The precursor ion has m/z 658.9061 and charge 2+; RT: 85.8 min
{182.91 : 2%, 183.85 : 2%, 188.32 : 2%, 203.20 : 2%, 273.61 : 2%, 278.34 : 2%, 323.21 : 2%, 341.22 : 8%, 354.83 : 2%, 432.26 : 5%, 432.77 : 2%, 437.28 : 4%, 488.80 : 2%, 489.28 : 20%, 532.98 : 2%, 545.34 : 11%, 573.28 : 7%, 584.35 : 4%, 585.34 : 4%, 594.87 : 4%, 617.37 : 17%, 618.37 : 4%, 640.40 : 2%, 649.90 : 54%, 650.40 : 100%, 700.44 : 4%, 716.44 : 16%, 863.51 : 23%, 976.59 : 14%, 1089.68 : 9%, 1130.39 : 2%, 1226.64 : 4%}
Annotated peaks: y(4) 489.28, y(5) 617.37, y(6) 716.44, y(7) 863.51, y(7) 2+ 432.26, y(8) 976.59, y(8) 2+ 488.80, y(9) 1089.68, y(9) 2+ 545.34, y(10) 2+ 594.87, b(3) 341.22, b(6) 700.44, b(3)-H2O 323.21, b(4)-NH3 437.28, b(5)-NH3 584.35, parent-H2O 2+ 649.90, parent-NH3 2+ 650.40
Ranked matches:
1. QVIIFVKSVQR, 0.99
PTMs: none
Molecular formula: C61H105N17O15
Mass error: +0.0 ppm
Share of listed intensity explained: 88%
Bonds covered: 7 of 10
Organism: Homo sapiens
Neutral mass: 1315.798 Da
Order taken from the database: S8-R11

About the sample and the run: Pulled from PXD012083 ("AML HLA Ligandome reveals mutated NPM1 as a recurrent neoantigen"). Source species: Homo sapiens. Recorded for this sample: material: peripheral blood mononuclear cells; clinical group: acute myeloid leukemia; extract: HLA-bound peptides (immunoprecipitation). Measurement was carried out with no protease digestion. Fragmentation mode: CID.